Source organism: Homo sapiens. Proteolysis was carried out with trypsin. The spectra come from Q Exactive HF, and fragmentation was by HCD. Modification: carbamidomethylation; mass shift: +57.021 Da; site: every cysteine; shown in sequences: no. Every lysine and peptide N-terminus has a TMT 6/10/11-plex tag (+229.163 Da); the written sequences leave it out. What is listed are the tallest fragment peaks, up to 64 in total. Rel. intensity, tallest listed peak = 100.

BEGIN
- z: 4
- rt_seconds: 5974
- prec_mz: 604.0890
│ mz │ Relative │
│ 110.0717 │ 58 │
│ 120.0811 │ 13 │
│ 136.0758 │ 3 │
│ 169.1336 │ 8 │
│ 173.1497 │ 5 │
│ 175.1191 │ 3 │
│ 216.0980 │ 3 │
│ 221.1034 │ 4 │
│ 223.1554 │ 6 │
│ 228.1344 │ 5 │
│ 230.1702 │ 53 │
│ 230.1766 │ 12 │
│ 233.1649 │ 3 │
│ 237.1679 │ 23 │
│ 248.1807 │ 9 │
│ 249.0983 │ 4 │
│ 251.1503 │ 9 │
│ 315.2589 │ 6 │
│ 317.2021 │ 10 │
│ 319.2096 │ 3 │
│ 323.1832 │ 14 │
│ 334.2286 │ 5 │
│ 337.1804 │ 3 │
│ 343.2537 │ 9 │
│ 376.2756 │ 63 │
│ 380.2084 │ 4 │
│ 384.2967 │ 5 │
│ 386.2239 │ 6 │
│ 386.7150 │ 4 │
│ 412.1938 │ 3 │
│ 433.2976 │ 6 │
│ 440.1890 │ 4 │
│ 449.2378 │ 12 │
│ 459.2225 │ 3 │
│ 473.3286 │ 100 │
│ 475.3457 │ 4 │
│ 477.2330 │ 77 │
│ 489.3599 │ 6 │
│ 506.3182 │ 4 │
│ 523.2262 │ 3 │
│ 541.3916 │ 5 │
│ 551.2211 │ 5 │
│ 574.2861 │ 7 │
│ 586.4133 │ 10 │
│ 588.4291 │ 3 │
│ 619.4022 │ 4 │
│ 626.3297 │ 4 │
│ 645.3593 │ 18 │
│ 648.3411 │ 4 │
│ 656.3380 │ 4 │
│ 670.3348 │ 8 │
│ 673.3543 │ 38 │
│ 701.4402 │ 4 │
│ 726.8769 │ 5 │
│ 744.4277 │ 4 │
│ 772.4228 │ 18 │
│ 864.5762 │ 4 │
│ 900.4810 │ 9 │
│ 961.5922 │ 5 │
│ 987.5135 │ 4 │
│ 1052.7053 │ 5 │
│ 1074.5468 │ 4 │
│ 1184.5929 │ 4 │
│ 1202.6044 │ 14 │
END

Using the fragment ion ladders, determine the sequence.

Given a precursor m/z of 604.0890 and a charge of 4+, the neutral mass equals 2412.327 Da.

y-ion ladder, read starting at the C-terminus, from H2O plus a proton (19.018):
y1 376.2756: +357.2578 = K(+229.16)
y2 473.3286: +97.0530 = P
y3 586.4133: +113.0847 = L/I
y4 701.4402: +115.0269 = D
y6 961.5922: +260.1520 = perhaps F + L/I (order unknown)
Delta (MH+ - last y): 1451.74 = a gap, not read here

The b series is read from the N-terminus and starts from a proton (1.007):
b1 317.2021: +316.1948 = S with the terminal +229.16
b2 477.2330: +160.0309 = C(+57.02)
b3 574.2861: +97.0531 = P
b4 673.3543: +99.0682 = V
b5 772.4228: +99.0685 = V
b6 900.4810: +128.0582 = Q
b7 987.5135: +87.0325 = S
b8 1074.5468: +87.0333 = S
b9 1202.6044: +128.0576 = Q

Given the precursor mass, the b ion at 1202.6044 and the y ion at 961.5922 break bonds that are 250.14 apart: perhaps H + L/I (order unknown)

From these steps alone: SCPVVQSSQ[250.14][260.1520]DLPK. L = Leu or Ile.

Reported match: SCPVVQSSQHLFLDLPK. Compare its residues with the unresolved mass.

Gap 250.14 -> HL (250.143)
Gap 260.1520 -> FL (260.152)
The whole peptide comes to 2412.324 Da, against 2412.327 measured.

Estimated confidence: confident, 99%
Assigned peaks:
y2 473.3286
b2 477.2330
y1 376.2756
H immonium 110.0717
intact tag 230.1702
b4 673.3543
y2++ 237.1679
a4 645.3593
b5 772.4228
b9 1202.6044
F immonium 120.0811
a2 449.2378
y3 586.4133
b1 317.2021
b6 900.4810
int(HL) 251.1503
b10++ 670.3348
b3 574.2861
int(HL-CO) 223.1554
b11++ 726.8769
int(VQ) 228.1344
y6 961.5922
y4 701.4402
int(SSQH) 440.1890
b8 1074.5468
a5 744.4277
b7 987.5135
b9-H2O 1184.5929
b2-H2O 459.2225
int(QS) 216.0980